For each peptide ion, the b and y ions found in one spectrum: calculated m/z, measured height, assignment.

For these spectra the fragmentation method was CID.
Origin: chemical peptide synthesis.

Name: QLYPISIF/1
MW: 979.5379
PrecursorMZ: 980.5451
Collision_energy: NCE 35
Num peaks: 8
366.202 1 y3+
405.213 7 b3+
502.266 1 b4+
576.339 100 y5+
615.350 12 b5+
702.382 14 b6+
739.403 37 y6+
815.466 62 b7+

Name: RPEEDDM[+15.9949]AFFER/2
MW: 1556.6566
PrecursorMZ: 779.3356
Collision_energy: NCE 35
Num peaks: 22
254.161 16 b2+
383.204 9 b3+
445.171 5 b7++
451.230 4 y3+
512.246 11 b4+
554.224 2 b9++
598.298 4 y4+
627.273 64 b5+
669.336 9 y5+
701.285 4 y11++
742.300 100 b6+
816.371 52 y6+
889.336 4 b7+
931.398 38 y7+
960.373 5 b8+
1046.425 5 y8+
1107.441 11 b9+
1175.467 11 y9+
1254.510 4 b10+
1304.510 16 y10+
1383.552 12 b11+
1401.563 9 y11+

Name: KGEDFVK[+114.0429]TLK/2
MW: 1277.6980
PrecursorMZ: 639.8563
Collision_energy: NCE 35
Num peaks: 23
186.124 4 b2+
260.197 7 y2+
315.166 10 b3+
351.729 2 y5++
361.245 22 y3+
430.193 50 b4+
459.738 2 b7++
482.777 3 y7++
510.261 17 b8++
547.298 8 y8++
566.803 13 b9++
575.809 22 y9++
577.262 11 b5+
603.382 43 y4+
676.330 28 b6+
702.451 30 y5+
849.519 78 y6+
918.468 36 b7+
964.546 29 y7+
1019.516 14 b8+
1093.589 16 y8+
1132.600 45 b9+
1150.610 100 y9+

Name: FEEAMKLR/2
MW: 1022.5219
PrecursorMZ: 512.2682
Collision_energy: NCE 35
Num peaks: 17
175.119 5 y1+
274.173 2 y4++
277.118 47 b2+
288.203 6 y2+
309.691 3 y5++
374.213 28 y6++
406.161 16 b3+
416.298 18 y3+
425.212 2 b7++
438.734 25 y7++
477.198 14 b4+
547.338 27 y4+
608.238 4 b5+
618.376 46 y5+
747.418 100 y6+
849.417 2 b7+
876.461 12 y7+

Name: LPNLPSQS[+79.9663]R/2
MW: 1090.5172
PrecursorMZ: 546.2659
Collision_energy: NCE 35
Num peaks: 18
175.119 59 y1+
211.144 10 b2+
279.108 3 y4++
325.187 15 b3+
327.634 2 y5++
342.117 2 y2+
384.176 2 y6++
438.271 33 b4+
441.197 55 y7++
470.176 70 y3+
489.724 34 y8++
535.324 4 b5+
557.208 11 y4+
622.356 18 b6+
654.261 42 y5+
767.345 5 y6+
881.388 6 y7+
917.413 100 b8+

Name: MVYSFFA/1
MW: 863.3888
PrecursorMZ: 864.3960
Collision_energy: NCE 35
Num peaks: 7
394.180 3 b3+
471.224 2 y4+
481.212 5 b4+
628.280 41 b5+
634.287 15 y5+
733.356 11 y6+
775.348 100 b6+

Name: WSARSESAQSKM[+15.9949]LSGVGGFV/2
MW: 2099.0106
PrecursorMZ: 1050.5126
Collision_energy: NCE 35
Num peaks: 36
322.176 2 y3+
478.266 4 y5+
501.257 8 b4+
535.287 8 y6+
588.289 3 b5+
622.320 10 y7+
648.834 1 y13++
683.314 5 b12++
717.331 40 b6+
735.404 12 y8+
739.856 14 b13++
756.872 3 y15++
800.388 2 y16++
804.363 17 b7+
811.883 5 b15++
861.417 30 b16++
875.401 43 b8+
878.438 6 y17++
882.439 22 y9+
913.957 10 y18++
918.439 21 b18++
957.473 8 y19++
991.973 59 b19++
1003.459 100 b9+
1010.534 30 y10+
1090.491 17 b10+
1097.566 15 y11+
1218.586 77 b11+
1225.625 1 y12+
1296.662 6 y13+
1365.622 26 b12+
1383.694 11 y14+
1478.706 25 b13+
1512.736 1 y15+
1565.738 16 b14+
1721.828 2 b16+

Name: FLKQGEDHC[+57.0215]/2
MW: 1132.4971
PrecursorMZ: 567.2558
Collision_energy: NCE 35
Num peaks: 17
179.048 10 y1+
259.160 2 b4++
261.160 11 b2+
316.107 25 y2+
373.132 4 y6++
389.255 4 b3+
431.134 16 y3+
437.180 100 y7++
478.235 40 b8++
493.722 17 y8++
517.313 37 b4+
617.198 44 y5+
703.377 13 b6+
745.257 33 y6+
818.404 30 b7+
873.352 41 y7+
955.463 24 b8+

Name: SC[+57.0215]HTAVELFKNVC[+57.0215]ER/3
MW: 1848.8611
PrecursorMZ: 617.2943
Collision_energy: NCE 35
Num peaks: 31
248.070 6 b2+
304.162 1 y2+
385.129 6 b3+
403.203 6 y6++
449.708 3 b8++
464.192 6 y3+
476.737 6 y7++
486.177 5 b4+
523.242 3 b9++
533.279 18 y8++
557.214 3 b5+
563.261 6 y4+
587.290 5 b10++
597.800 7 y9++
644.311 3 b11++
647.335 7 y10++
656.282 4 b6+
677.304 27 y5+
682.853 21 y11++
693.845 2 b12++
733.377 49 y12++
773.861 1 b13++
785.325 10 b7+
801.906 100 y13++
805.398 10 y6+
838.382 5 b14++
881.922 2 y14++
898.409 6 b8+
952.467 4 y7+
1045.477 9 b9+
1065.551 1 y8+

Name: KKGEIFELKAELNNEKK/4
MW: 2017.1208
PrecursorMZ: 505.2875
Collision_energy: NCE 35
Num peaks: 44
249.145 1 y6+++
257.197 2 b2+
275.208 6 y2+
278.676 2 b5++
315.852 1 b8+++
316.672 1 y5++
352.211 3 b6++
358.550 1 b9+++
373.214 8 y6++
396.231 19 y10+++
404.250 2 y3+
416.732 3 b7++
425.243 1 b11+++
439.245 1 y11+++
443.261 3 b4+
462.938 5 b12+++
473.274 10 b8++
488.268 13 y12+++
518.293 4 y4+
525.963 7 y13+++
537.321 12 b9++
538.966 5 b14+++
556.345 6 b5+
572.840 1 b10++
581.981 5 b15+++
587.984 19 y15+++
593.843 18 y10++
624.679 11 b16+++
630.683 100 y16+++
632.336 9 y5+
637.361 13 b11++
658.364 18 y11++
693.903 6 b12++
703.414 2 b6+
731.899 19 y12++
745.420 2 y6+
750.925 6 b13++
788.441 5 y13++
807.946 5 b14++
832.456 5 b7+
872.467 12 b15++
874.463 1 y7+
881.473 5 y15++
945.500 5 y8+

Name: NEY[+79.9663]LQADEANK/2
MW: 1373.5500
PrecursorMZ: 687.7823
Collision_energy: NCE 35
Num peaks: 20
244.093 18 b2+
261.156 7 y2+
332.193 13 y3+
444.725 2 y8++
461.235 24 y4+
487.122 51 b3+
566.240 3 y9++
576.262 50 y5+
600.207 43 b4+
630.761 15 y10++
647.299 100 y6+
728.265 43 b5+
775.358 60 y7+
799.302 28 b6+
888.442 65 y8+
914.329 18 b7+
1043.372 12 b8+
1114.409 13 b9+
1131.472 79 y9+
1228.452 10 b10+